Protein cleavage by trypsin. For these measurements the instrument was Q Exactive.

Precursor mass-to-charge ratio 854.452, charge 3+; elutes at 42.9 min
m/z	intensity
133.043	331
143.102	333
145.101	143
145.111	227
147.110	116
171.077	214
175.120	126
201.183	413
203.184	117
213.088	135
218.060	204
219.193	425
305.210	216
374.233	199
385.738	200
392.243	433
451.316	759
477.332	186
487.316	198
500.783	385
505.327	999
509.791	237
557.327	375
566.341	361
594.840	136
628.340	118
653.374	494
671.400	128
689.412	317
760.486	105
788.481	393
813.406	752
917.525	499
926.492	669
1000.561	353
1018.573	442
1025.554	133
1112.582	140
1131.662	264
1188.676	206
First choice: [iTRAQ8plex]-SLPSVETLGC[Carbamidomethyl]TSVIC[Carbamidomethyl]SDK[iTRAQ8plex] (confidence 99%)
Elemental formula: C94[13C]14H185N27[15N]2O37S2 | Bonds covered: 15 of 17 | Neutral mass: 2560.334 Da | Order not fixed by the main ion series: P3-S4, C10-T11
Peak annotations: {"451.32": "y1", "566.34": "y2", "653.37": "y3", "813.41": "y4", "926.49": "y5", "1025.55": "y6", "1112.58": "y7", "392.24": "b1", "505.33": "b2", "689.41": "b4", "788.48": "b5", "917.53": "b6", "1018.57": "b7", "1131.66": "b8", "1188.68": "b9", "487.32": "b2-H2O", "671.40": "b4-H2O", "1000.56": "b7-H2O", "477.33": "a2", "760.49": "a5", "218.06": "int GC[Carbamidomethyl]", "133.04": "imm C(cam)", "305.21": "tag ion"}